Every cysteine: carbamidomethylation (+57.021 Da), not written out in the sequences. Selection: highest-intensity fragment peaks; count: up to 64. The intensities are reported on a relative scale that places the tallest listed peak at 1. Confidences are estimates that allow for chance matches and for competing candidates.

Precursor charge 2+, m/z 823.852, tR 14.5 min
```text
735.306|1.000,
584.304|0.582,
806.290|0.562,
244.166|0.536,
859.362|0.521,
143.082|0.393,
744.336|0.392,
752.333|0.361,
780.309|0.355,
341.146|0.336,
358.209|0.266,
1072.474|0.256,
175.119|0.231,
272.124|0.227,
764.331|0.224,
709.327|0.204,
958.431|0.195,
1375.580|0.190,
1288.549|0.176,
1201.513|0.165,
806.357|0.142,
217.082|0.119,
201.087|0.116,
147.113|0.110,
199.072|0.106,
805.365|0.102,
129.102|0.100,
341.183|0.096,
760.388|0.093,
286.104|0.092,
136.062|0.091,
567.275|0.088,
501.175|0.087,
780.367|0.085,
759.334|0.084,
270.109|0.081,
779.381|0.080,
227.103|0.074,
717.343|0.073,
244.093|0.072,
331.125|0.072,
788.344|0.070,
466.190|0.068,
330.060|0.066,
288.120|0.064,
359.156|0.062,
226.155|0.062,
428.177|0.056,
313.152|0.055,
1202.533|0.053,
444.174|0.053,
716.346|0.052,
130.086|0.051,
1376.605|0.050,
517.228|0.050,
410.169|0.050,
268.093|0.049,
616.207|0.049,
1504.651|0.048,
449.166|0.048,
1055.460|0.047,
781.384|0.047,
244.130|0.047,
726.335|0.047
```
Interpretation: AAESSENVDCPENPK
Estimated confidence: 99%
Formula: C65H103N19O29S; Bonds covered: 12 of 14; Protein: Leucine-rich repeat flightless-interacting protein 1 (LRRFIP1, Q32MZ4); Position in protein: 635-649
Peak assignments: 584.304 -> y5, 244.166 -> y2, 859.362 -> y7, 143.082 -> b2, 744.336 -> y6, 341.146 -> b4-H2O, 358.209 -> y3, 1072.474 -> y9, 272.124 -> b3, 958.431 -> y8, 1375.580 -> y12, 1288.549 -> y11, 1201.513 -> y10, 217.082 -> internal-ES, 201.087 -> internal-AE, 147.113 -> y1, 199.072 -> internal-ES-H2O, 129.102 -> y1-H2O, 341.183 -> y3-NH3, 567.275 -> y5-NH3, 501.175 -> internal-CPEN, 270.109 -> internal-AES-H2O, 227.103 -> internal-PE, 244.093 -> internal-EN, 331.125 -> internal-SEN, 788.344 -> b8, 288.120 -> internal-AES, 359.156 -> b4, 226.155 -> y2-H2O, 428.177 -> b5-H2O, 130.086 -> y1-NH3, 244.130 -> a3

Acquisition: This one is from Homo sapiens. Ions fragmented via HCD.